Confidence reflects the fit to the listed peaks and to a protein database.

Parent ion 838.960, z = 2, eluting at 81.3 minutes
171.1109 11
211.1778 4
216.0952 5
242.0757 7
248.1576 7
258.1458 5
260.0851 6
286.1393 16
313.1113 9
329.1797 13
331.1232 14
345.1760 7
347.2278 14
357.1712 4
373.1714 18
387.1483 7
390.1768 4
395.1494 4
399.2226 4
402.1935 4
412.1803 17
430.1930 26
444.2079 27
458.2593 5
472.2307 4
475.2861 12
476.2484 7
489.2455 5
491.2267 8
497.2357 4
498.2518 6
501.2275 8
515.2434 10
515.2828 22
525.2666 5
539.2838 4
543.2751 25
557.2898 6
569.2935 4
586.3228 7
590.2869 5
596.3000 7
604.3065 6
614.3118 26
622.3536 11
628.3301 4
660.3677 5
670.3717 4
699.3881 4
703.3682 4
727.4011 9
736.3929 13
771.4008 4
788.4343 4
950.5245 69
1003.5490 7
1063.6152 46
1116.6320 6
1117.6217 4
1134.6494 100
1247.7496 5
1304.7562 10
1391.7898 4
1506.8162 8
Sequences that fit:
1. AVDSGIALLTNFQVTK (prob. 0.99)
Modified residues: none
Chemical formula: C75H125N19O24
Share of listed intensity explained: 77%
Backbone bonds with an ion: 12 of 15
Protein match: Carbamoyl-phosphate synthase [ammonia], mitochondrial (Cps1, P07756)
Protein positions: 1456-1471
Taxon: Rattus norvegicus
Peaks accounted for:
| m/z | ion |
|---|---|
| 248.1576 | y2+ |
| 347.2278 | y3+ |
| 475.2861 | y4+ |
| 622.3536 | y5+ |
| 736.3929 | y6+ |
| 950.5245 | y8+ |
| 1063.6152 | y9+ |
| 1134.6494 | y10+ |
| 1247.7496 | y11+ |
| 1304.7562 | y12+ |
| 1391.7898 | y13+ |
| 1506.8162 | y14+ |
| 171.1109 | b2+ |
| 286.1393 | b3+ |
| 373.1714 | b4+ |
| 430.1930 | b5+ |
| 543.2751 | b6+ |
| 614.3118 | b7+ |
| 727.4011 | b8+ |
| 458.2593 | y4-NH3+ |
| 1116.6320 | y10-H2O+ |
| 1117.6217 | y10-NH3+ |
| 412.1803 | b5-H2O+ |
| 525.2666 | b6-H2O+ |
| 596.3000 | b7-H2O+ |
| 258.1458 | a3+ |
| 345.1760 | a4+ |
| 515.2828 | a6+ |
| 586.3228 | a7+ |
| 216.0952 | internal-TN |
| 242.0757 | internal-DSG-H2O |
| 260.0851 | internal-DSG |
| 329.1797 | internal-LTN |
| 390.1768 | internal-NFQ |
| 476.2484 | internal-LTNF |
| 489.2455 | internal-NFQV |
| 491.2267 | internal-TNFQ |

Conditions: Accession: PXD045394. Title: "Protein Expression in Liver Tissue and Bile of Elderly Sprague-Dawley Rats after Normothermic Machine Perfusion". The sample was prepared from Rattus norvegicus. Sample conditions: strain: Sprague-Dawley; material: liver tissue. The peptides result from digestion with trypsin. Which instrument? impact II.